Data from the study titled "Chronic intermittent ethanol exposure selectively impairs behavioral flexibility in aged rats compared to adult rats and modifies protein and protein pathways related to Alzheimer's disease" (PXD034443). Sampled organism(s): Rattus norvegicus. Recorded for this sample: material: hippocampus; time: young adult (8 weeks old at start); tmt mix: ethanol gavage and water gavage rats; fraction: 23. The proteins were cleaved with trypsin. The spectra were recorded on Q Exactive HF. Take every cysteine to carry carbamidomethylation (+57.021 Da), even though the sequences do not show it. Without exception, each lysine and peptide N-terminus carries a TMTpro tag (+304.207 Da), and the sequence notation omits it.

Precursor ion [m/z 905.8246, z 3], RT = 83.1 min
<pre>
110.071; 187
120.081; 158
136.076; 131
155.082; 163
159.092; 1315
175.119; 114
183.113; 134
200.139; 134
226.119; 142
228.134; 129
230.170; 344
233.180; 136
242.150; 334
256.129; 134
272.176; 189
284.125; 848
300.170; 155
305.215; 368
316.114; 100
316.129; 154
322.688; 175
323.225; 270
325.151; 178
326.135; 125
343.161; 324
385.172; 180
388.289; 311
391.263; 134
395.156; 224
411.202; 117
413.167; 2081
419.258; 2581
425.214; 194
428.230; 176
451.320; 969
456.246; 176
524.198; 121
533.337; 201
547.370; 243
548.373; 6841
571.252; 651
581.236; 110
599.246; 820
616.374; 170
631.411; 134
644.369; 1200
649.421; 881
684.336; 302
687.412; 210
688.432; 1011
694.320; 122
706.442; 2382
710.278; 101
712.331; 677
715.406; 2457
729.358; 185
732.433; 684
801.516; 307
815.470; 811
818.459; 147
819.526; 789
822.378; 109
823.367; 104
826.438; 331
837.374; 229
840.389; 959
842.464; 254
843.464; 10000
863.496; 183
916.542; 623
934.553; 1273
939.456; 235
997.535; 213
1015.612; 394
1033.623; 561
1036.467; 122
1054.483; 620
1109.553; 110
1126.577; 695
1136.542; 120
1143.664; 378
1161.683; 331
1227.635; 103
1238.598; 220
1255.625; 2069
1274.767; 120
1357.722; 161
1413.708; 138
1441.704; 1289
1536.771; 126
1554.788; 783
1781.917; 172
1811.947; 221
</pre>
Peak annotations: 451.320 [y1 +K], 548.373 [y2 +P], 649.421 [y3 +T], 706.442 [y4 +G], 819.526 [y5 +L], 934.553 [y6 +D], 1033.623 [y7 +V], 1161.683 [y8 +Q], 1274.767 [y9 +L], 419.258 [b1 +N], 644.369 [b3 +PQ], 715.406 [b4 +A], 843.464 [b5 +Q], 997.535 [b7 +PG], 1126.577 [b8 +E], 1255.625 [b9 +E], 1441.704 [b10 +W], 1554.788 [b11 +L], 1781.917 [b13 +QV], 631.411 [y3-18], 688.432 [y4-18], 801.516 [y5-18], 916.542 [y6-18], 1015.612 [y7-18], 1143.664 [y8-18], 826.438 [b5-17], 1109.553 [b8-17], 1238.598 [b9-17], 1536.771 [b11-18], 391.263 [a1], 616.374 [a3], 687.412 [a4], 815.470 [a5], 1227.635 [a9], 1413.708 [a10], 155.082 [int PG], 200.139 [int QV-28], 226.119 [int PQ], 228.134 [int QV], 242.150 [int LQ], 256.129 [int GTP], 272.176 [int WL-28], 284.125 [int PGE], 300.170 [int WL], 316.114 [int GEE], 316.129 [int EW], 343.161 [int QVD], 413.167 [int PGEE], 425.214 [int PQAQ], 428.230 [int WLQ], 456.246 [int LQVD], 599.246 [int PGEEW], 712.331 [int PGEEWL], 159.092 [immonium W], 305.215 [tag ion]
Sequence: NPQAQPGEEWLQVDLGTPK (high)
Matched intensity: 85%
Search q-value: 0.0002
Source protein: Neuropilin-2 (Nrp2, O35276)
Position in protein: 478-496
Species: Rattus norvegicus
Order not shown by the fragments: P2-Q3, P6-G7